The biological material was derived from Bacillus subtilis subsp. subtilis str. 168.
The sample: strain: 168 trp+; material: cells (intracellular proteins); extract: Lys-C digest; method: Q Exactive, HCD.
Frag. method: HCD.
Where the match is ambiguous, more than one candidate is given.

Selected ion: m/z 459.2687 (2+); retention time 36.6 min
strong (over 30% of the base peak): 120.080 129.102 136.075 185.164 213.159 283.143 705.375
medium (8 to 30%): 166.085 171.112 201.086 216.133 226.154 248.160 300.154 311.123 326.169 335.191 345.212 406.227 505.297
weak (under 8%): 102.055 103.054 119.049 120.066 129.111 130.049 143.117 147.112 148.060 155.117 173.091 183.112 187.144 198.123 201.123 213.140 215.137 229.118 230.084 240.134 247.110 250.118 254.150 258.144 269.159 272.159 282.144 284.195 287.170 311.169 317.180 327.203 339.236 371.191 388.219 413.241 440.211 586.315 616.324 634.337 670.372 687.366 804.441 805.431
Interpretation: LVAEVASKT
Reliability: near certain
Could also be: none close
Calculated mass: 916.5229 Da
Error: -0.1 ppm
Cleavages seen: 8 of 8
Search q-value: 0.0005
Source protein: Chaperonin GroEL (groEL, P28598)
Location: 72-80
Organism: Bacillus subtilis
Precursor neutral mass: 916.523 Da
Order taken from the database: none
Fragment ions:
102.055 y1-H2O
120.066 y1
185.164 a2
213.159 b2
240.134 int(VAS-H2O)
248.160 y2
258.144 int(VAS)
269.159 int(ASK-H2O)
282.144 int(VAE-H2O)
284.195 b3
287.170 int(ASK)
300.154 int(VAE)
317.180 y3-H2O
335.191 y3
371.191 int(AEVA)
388.219 y4-H2O
406.227 y4
413.241 b4
505.297 y5
616.324 y6-H2O
634.337 y6
670.372 b7
687.366 y7-H2O
705.375 y7
804.441 y8